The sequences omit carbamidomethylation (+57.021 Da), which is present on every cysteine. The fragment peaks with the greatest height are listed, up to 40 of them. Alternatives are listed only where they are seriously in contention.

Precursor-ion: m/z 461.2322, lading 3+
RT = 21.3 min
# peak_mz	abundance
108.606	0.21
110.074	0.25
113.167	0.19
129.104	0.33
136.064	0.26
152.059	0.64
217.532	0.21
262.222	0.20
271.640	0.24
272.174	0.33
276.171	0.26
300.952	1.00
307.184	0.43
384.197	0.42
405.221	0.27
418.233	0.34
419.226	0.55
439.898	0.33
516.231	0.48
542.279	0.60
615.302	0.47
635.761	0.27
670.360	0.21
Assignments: 110.07: Imm-H, 271.64: y(4)^2, 276.17: y(2), 384.20: y(6)^2, 405.22: y(3), 439.90: precursor-CH4SO^3, 516.23: b(4), 542.28: y(4), 615.30: b(5)
Sequence: M[Oxidation]RPDVPQHETR [90%]
Modifications: oxidation on M1; Formula: C56H92N20O19S; Precursor mass error: +13.0 ppm; Intensity explained: 39%; Cleavages seen: 5 of 10; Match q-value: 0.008

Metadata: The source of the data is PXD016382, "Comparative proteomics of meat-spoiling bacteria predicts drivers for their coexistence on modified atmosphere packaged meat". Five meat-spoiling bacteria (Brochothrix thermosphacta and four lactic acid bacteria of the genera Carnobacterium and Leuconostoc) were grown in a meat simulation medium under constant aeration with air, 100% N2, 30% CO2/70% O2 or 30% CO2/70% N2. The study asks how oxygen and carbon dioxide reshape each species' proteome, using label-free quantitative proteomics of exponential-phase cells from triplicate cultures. The proteins were cleaved with trypsin. Measured on Q Exactive HF-X (HCD).